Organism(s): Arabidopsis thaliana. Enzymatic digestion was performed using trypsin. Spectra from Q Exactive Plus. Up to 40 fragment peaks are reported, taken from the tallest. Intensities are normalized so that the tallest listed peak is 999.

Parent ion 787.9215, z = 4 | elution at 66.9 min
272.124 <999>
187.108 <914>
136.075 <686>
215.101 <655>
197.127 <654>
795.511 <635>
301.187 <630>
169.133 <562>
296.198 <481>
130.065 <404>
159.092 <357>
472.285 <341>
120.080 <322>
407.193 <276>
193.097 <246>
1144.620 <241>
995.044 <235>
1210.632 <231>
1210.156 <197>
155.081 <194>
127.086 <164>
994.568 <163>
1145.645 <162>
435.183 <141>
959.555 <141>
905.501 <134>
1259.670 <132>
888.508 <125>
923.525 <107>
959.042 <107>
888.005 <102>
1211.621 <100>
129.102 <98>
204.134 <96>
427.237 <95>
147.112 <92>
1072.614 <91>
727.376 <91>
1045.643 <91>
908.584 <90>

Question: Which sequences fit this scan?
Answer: DVGYPVVMGSGVAAASTYLQHHIPLIPSRI
Conf.: confident, 99%

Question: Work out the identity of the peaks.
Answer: 272.124 is b3, 187.108 is a2, 136.075 is imm. Y, 215.101 is b2, 197.127 is int(PV), 795.511 is y7, 169.133 is int(PV-CO), 296.198 is int(PVV), 472.285 is y4, 407.193 is a4, 1144.620 is y22^2, 1210.156 is y23^2, 994.568 is y18^2, 435.183 is b4, 905.501 is y26^3, 1259.670 is y24^2, 888.508 is y15^2 iso1, 923.525 is y16^2, 959.042 is y17^2, 888.005 is y15^2, 427.237 is int(PVVM), 1072.614 is y20^2, 1045.643 is y9, 908.584 is y8

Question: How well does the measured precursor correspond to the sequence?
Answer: Calculated m/z: 787.9208; error: +0.9 ppm.

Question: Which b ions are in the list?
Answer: b2, b3 and b4.

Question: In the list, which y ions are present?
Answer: y4, y7, y8, y9, y15, y16, y17, y18, y20, y22, y23, y24 and y26.

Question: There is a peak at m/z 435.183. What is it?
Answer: m/z 435.183 is identified as b4, representing the first 4 residues (DVGY), charge 1+.